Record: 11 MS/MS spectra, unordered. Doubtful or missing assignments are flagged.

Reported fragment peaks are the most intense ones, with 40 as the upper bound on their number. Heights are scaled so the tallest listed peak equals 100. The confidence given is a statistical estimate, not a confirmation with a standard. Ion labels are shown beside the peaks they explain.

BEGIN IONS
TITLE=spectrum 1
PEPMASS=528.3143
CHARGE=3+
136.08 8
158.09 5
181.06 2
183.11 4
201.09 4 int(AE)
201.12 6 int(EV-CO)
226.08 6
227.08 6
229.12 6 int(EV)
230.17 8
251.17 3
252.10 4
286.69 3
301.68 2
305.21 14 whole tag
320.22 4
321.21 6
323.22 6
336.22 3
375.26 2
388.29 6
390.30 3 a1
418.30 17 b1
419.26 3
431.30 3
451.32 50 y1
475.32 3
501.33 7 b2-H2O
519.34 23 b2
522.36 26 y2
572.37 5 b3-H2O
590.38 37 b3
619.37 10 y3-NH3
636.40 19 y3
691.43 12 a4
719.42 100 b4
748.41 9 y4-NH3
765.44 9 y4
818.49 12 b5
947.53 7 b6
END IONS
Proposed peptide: [TMTpro]-LTAEVENAK[TMTpro]
How sure: almost certain, 99%
Chemical formula: C57[13C]14H121N13[15N]4O22 | Mass error: -0.8 ppm | Measured neutral mass: 1581.921 Da

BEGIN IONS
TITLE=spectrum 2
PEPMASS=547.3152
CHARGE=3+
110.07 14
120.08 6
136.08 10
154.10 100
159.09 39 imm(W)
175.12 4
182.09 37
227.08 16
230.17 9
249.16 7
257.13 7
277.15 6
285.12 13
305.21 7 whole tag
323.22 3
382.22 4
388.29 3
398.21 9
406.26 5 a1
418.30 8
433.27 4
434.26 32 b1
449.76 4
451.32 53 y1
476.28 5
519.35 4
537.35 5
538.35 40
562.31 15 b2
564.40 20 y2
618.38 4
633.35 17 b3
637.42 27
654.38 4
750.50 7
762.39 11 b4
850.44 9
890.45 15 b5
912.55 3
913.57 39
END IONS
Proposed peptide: [TMTpro]-EQAEQWLK[TMTpro]
How sure: almost certain, 99%
Chemical formula: C62[13C]14H120N14[15N]4O21 | Mass error: +0.7 ppm | Measured neutral mass: 1638.924 Da

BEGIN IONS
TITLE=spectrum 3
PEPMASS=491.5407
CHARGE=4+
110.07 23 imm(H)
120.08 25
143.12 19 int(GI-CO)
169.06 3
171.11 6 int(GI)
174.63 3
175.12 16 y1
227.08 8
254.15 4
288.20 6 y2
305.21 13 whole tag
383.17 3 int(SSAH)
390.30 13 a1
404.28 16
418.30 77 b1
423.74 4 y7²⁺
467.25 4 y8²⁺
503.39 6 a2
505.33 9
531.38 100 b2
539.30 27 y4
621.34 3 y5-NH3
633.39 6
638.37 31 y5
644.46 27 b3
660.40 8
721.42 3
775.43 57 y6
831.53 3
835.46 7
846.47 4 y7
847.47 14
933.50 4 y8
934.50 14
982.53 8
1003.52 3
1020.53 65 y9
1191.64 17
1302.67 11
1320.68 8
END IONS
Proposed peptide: [TMTpro]-LLLEGISSAHVNHLR
How sure: almost certain, 99%
Chemical formula: C81[13C]7H148N24[15N]2O24 | Mass error: +0.1 ppm | Species: Rattus norvegicus | Measured neutral mass: 1962.134 Da

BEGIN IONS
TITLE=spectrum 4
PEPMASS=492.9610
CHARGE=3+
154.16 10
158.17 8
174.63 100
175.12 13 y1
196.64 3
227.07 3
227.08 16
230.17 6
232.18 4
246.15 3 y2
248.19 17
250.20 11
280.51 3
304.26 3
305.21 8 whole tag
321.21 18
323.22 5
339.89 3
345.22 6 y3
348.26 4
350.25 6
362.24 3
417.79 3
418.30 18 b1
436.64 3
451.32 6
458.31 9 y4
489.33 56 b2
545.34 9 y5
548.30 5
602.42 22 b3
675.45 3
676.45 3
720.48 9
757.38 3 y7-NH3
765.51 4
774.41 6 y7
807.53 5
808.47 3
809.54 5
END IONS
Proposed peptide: [TMTpro]-IALTDNSLVAR
How sure: almost certain, 99%
Chemical formula: C58[13C]7H114N16[15N]2O20 | Mass error: -1.4 ppm | Measured neutral mass: 1475.861 Da

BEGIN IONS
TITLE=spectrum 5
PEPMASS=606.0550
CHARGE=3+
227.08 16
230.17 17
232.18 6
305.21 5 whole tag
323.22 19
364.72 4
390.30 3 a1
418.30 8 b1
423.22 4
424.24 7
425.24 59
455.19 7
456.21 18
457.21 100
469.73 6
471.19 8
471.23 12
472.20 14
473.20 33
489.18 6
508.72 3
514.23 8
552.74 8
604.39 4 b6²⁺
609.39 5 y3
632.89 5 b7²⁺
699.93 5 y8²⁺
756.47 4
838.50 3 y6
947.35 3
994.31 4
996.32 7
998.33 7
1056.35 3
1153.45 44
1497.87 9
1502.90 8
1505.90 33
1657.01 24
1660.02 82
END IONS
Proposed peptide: [TMTpro]-IK[TMTpro]QSAAGTK[TMTpro]
How sure: highly likely, 90%
Chemical formula: C62[13C]21H145N15[15N]6O22 | Mass error: +1.8 ppm | Species: Rattus norvegicus | Measured neutral mass: 1815.143 Da

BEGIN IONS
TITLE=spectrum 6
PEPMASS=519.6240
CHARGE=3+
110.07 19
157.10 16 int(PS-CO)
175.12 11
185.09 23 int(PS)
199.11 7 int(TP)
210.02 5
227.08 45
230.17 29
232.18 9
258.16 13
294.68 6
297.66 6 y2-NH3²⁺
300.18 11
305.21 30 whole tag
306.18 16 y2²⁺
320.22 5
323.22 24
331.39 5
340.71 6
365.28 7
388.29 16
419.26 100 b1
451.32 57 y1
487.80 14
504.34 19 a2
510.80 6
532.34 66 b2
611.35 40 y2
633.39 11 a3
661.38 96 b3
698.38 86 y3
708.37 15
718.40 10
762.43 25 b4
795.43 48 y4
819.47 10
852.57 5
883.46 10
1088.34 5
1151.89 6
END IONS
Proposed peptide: [TMTpro]-NLETPSC[Carbamidomethyl]K[TMTpro]
How sure: almost certain, 99%
Chemical formula: C54[13C]14H115N13[15N]4O21S | Mass error: -1.5 ppm | Species: Rattus norvegicus | Measured neutral mass: 1555.850 Da

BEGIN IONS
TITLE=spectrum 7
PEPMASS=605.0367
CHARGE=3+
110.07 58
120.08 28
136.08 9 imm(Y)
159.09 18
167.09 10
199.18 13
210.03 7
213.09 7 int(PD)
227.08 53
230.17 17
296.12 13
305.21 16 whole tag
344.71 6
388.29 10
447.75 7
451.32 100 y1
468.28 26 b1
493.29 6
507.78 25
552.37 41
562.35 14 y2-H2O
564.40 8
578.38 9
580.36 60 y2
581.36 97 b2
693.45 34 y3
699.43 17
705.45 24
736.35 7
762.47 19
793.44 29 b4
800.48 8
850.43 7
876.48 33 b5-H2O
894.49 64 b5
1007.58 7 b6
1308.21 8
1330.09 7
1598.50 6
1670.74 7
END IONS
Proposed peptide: [TMTpro]-YLPDTLLLEK[TMTpro]
How sure: almost certain, 99%
Chemical formula: C73[13C]14H143N13[15N]4O23 | Mass error: -0.6 ppm | Species: Rattus norvegicus | Measured neutral mass: 1812.088 Da

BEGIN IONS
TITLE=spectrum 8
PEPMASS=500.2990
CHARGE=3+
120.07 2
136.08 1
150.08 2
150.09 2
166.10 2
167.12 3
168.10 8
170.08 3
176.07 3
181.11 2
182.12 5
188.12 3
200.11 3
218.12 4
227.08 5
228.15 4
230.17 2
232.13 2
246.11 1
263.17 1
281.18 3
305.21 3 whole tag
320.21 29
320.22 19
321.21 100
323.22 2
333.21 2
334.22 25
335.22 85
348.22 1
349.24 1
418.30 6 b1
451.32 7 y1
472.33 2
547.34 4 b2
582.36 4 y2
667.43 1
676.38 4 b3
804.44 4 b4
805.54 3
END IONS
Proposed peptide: [TMTpro]-LEEQLMK[TMTpro]
How sure: highly likely, 90%
Chemical formula: C54[13C]14H117N11[15N]4O19S | Mass error: +2.0 ppm | Species: Rattus norvegicus | Measured neutral mass: 1497.875 Da

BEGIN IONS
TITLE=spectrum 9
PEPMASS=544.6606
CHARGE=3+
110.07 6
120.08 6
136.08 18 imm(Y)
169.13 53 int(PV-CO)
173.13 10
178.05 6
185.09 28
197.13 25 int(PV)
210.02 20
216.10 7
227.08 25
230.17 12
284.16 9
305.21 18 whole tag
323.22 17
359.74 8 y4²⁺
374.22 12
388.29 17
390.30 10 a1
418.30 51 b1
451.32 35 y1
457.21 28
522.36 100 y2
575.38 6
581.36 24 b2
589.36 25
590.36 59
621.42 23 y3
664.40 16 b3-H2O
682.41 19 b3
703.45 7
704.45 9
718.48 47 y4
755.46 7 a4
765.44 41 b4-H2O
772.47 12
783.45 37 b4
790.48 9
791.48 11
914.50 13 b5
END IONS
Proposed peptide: [TMTpro]-LYTTMPVAK[TMTpro]
How sure: almost certain, 99%
Chemical formula: C63[13C]14H128N12[15N]4O19S | Mass error: -0.8 ppm | Species: Rattus norvegicus | Measured neutral mass: 1630.960 Da

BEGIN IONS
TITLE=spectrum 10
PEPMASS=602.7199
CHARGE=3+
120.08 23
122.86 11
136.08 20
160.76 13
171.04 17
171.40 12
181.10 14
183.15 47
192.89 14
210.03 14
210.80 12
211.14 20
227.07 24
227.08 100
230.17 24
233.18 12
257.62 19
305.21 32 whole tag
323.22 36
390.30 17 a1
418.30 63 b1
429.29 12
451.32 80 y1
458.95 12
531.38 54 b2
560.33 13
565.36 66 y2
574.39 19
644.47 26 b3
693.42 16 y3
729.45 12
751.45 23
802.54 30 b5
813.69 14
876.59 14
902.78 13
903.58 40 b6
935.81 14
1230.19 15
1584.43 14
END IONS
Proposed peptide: [TMTpro]-LLLTGTPLQNK[TMTpro]
How sure: about even, 45%
Other candidates: [TMTpro]-ILLTGTPLQNK[TMTpro] (about even, 45%)
The sequence fits with Ile and with Leu.
Measured neutral mass: 1805.138 Da

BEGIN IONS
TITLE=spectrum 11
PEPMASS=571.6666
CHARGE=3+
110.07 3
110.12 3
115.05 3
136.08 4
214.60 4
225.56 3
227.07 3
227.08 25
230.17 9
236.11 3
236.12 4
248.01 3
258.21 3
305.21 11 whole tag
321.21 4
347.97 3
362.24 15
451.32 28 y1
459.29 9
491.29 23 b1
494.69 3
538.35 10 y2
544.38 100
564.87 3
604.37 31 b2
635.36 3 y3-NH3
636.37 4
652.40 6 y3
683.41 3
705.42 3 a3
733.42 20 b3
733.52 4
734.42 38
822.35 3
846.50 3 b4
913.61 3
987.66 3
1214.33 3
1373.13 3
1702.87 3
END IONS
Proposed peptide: [TMTpro]-WLELSGANSK[TMTpro]
How sure: almost certain, 99%
Chemical formula: C65[13C]14H127N15[15N]4O22 | Mass error: +1.5 ppm | Measured neutral mass: 1711.978 Da

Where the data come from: The sample was taken from Rattus norvegicus. Digestion: trypsin. Note that the instrument was Orbitrap Exploris 480. Fragment peaks have been charge-reduced to 1+ wherever their charge could be determined.